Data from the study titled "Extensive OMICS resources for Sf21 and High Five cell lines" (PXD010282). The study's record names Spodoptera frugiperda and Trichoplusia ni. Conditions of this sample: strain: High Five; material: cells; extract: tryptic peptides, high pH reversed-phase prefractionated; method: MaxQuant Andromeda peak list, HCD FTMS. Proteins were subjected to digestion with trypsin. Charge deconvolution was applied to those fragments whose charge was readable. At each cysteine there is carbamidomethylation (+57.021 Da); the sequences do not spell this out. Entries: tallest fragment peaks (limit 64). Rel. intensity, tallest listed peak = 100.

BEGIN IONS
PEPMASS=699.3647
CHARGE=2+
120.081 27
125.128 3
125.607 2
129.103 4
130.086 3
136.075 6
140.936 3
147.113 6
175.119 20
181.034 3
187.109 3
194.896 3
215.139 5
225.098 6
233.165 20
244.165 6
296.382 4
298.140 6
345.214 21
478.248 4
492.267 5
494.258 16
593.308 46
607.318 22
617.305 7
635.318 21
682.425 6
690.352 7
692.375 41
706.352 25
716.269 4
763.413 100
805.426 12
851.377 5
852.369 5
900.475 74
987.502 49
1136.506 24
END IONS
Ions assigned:
mz,ion
175.119,y1
492.267,y4
593.308,y5
692.375,y6
763.413,y7
900.475,y8
987.502,y9
494.258,y9^2
298.140,b3
635.318,b6
706.352,b7
805.426,b8
617.305,b6-H2O
607.318,a6
690.352,parent-H2O^2
187.109,int VS
225.098,int SH
Putative peptide: [Gln->pyro-Glu]-QVSLSHAVTSMVR (confident)
Mods: cyclisation to pyroglutamate on the N-terminus
Elemental formula: C59H100N18O19S
Monoisotopic mass: 1396.7133 Da
Intensity explained: 74%
Bond coverage: 8 of 12
Organism: Trichoplusia ni
Neutral mass: 1396.715 Da
Stretches of unproven order: Q1-S3, S10-V12